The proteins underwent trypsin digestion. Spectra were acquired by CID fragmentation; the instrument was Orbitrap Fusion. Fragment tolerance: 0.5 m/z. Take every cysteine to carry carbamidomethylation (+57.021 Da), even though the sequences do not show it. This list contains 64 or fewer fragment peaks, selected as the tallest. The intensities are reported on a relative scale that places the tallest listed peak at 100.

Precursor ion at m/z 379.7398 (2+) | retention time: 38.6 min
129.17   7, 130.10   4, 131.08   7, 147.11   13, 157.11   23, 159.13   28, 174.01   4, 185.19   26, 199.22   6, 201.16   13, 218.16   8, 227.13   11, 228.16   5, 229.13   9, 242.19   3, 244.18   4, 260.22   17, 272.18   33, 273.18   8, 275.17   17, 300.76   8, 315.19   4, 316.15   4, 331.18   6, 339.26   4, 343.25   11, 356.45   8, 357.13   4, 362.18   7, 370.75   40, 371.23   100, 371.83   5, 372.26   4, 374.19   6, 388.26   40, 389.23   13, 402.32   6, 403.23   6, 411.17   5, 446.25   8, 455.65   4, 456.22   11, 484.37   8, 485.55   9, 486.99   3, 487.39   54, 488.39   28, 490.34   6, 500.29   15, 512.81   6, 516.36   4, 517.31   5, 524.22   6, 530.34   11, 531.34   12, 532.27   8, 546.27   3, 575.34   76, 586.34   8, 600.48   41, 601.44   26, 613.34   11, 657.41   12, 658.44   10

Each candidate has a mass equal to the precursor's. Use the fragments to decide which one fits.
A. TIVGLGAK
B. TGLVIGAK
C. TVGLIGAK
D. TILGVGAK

TGLVIGAK, candidate B. b and y ion matches: 8 for A, 13 for B, 8 for C and 7 for D.

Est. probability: 99%
Peak labels: 131.08 [a(2)] | 147.11 [y(1)] | 159.13 [b(2)] | 201.16 [y(2)-NH3] | 218.16 [y(2)] | 272.18 [b(3)] | 275.17 [y(3)] | 300.76 [y(6)++] | 343.25 [a(4)] | 370.75 [precursor-H2O++] | 388.26 [y(4)] | 389.23 [y(4) M+1] | 484.37 [b(5)] | 487.39 [y(5)] | 600.48 [y(6)] | 657.41 [y(7)]